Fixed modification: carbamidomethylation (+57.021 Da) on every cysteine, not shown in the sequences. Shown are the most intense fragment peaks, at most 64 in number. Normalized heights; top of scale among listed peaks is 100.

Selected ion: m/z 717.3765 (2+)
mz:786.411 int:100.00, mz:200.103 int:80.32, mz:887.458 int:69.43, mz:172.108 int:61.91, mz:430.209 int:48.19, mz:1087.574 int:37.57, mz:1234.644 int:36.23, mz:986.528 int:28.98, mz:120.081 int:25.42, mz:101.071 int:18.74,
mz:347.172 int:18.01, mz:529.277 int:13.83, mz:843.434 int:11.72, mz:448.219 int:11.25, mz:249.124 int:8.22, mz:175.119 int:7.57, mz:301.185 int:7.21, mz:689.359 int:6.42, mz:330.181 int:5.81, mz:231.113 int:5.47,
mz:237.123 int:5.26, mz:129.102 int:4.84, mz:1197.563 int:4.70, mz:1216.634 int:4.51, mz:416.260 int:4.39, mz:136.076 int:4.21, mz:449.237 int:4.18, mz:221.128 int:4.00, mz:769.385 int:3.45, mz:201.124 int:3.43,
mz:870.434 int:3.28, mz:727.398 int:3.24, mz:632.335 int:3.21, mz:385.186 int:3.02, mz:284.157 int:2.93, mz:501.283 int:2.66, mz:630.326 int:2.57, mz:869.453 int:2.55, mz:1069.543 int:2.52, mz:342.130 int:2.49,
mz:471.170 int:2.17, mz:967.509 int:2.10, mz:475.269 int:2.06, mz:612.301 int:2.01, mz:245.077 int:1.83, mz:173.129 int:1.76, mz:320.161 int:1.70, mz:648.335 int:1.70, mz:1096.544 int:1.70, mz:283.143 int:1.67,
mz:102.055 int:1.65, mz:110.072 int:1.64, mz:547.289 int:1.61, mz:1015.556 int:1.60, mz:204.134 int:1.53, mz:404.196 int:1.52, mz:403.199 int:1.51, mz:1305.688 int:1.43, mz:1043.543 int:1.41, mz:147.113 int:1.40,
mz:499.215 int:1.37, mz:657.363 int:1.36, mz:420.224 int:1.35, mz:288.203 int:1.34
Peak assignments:
101.071	immonium Q
110.072	immonium H
129.102	y1-H2O+
147.113	y1+
204.134	y2+
284.157	y3-NH3+
301.185	y3+
430.209	b9-NH3++
475.269	b4+
529.277	b5-NH3+
870.434	y10-H2O+
1096.544	y12+
1305.688	y14-NH3+
Top candidate: [-17.0265]-QLIHASADGVASPGK
How sure: about even
Measured neutral mass: 1432.738 Da

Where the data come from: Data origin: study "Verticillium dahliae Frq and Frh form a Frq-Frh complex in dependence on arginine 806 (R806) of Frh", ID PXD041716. Taxonomy: Verticillium dahliae JR2. Recorded for this sample: strain: JR2; material: mycelium; medium: simulated xylem medium; time: 2 days; extract: GFP pull-down eluate. Proteins were digested with trypsin. Run on Q Exactive HF. Multiply charged fragments may be listed at their singly charged m/z, since the data were charge-deconvoluted.